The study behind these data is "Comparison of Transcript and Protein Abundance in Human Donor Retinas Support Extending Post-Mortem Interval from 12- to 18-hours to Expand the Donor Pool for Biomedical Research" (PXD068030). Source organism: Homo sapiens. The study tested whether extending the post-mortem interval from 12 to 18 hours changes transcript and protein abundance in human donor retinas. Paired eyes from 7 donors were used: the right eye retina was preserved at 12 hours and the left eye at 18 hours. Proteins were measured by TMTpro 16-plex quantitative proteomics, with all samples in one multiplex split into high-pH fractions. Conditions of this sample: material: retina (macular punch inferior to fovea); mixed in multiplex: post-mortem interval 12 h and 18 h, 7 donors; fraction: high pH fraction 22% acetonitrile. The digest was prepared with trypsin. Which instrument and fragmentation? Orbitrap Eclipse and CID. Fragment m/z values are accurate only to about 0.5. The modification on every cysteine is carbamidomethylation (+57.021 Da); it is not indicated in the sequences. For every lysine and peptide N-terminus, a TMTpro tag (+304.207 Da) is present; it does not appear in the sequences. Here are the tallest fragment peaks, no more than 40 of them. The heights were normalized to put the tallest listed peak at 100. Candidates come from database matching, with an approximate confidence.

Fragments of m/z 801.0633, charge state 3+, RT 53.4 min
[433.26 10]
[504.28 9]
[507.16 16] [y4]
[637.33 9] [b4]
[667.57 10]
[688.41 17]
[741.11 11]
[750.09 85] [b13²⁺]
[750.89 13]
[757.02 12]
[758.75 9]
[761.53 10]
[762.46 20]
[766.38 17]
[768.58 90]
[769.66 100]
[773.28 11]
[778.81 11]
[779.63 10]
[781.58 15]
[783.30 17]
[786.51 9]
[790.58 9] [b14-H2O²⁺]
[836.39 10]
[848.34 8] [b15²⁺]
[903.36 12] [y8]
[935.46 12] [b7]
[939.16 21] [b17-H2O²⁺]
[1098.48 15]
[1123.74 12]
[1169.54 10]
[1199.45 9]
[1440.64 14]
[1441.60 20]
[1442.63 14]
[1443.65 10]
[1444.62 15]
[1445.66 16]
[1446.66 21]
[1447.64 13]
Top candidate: ASSSLGQGSGSQFVPTVCN[Deamidated]GR
P(correct): 0.65